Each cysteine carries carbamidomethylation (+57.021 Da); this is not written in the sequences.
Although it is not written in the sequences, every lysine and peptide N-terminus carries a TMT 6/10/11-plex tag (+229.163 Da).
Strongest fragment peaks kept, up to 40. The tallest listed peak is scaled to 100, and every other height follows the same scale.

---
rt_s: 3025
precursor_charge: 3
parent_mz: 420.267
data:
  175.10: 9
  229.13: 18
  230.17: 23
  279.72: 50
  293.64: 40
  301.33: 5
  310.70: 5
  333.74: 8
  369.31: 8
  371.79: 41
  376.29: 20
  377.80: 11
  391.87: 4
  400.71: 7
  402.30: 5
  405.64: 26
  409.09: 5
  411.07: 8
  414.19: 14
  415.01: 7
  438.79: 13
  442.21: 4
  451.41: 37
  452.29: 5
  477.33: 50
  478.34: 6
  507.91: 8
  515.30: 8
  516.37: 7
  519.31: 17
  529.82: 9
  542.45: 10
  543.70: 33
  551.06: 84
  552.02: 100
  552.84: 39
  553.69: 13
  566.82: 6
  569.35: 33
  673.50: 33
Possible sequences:
* AREPVTK (confidence 95%)
Mods: only the fixed ones
Chemical formula: C50[13C]8H101N13[15N]2O15
Calculated monoisotopic mass: 1257.7811 Da
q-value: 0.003
Measured neutral mass: 1257.779 Da
Order taken from the database: P4-V5
Peaks accounted for:
y1 376.29
y2 477.33
y4 673.50
b1 301.33
b2++ 229.13
b3++ 293.64
b5++ 391.87
b6++ 442.21
b3-NH3 569.35
y2 iso1 478.34

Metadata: The sample material stems from Homo sapiens. Protease for the digest: trypsin. The peptide ions were fragmented by CID; the mass spectrometer was Orbitrap Fusion. Fragment m/z values are accurate only to about 0.5.